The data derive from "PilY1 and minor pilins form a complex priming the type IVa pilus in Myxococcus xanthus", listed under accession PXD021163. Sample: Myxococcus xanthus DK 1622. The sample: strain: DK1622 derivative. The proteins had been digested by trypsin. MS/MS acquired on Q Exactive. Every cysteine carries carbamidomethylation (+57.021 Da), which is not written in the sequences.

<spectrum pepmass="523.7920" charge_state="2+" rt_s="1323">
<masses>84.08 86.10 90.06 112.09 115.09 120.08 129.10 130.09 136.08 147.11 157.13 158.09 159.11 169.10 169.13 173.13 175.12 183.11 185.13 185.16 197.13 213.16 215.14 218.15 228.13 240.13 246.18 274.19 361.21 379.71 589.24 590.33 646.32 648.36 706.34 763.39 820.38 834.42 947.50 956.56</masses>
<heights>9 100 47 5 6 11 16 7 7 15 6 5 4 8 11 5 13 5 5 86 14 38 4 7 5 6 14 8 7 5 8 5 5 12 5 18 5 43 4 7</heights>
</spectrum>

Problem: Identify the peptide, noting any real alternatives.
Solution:
1) VLADSSLDVK [secure]

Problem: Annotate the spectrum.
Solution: {"immonium K-NH3": 84.08, "immonium L/I": 86.10, "y(1)-H2O": 129.10, "y(1)-NH3": 130.09, "y(1)": 147.11, "LA-CO internal": 157.13, "LA internal": 185.13, "a(2)": 185.16, "b(2)": 213.16, "y(2)": 246.18, "y(3)": 361.21, "y(6)": 648.36, "y(7)": 763.39, "y(8)": 834.42, "y(9)": 947.50}

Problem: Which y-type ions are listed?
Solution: y1, y2, y3, y6, y7, y8 and y9.

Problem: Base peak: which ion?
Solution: At m/z 86.10: immonium L/I, corresponding to the immonium ion of leucine or isoleucine.

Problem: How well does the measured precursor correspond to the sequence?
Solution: The error is +3.7 ppm, given a calculated m/z of 523.7900.

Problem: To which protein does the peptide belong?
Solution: Efflux transporter, RND family, MFP subunit (MXAN_2968, Q1D846), residues 355 to 364.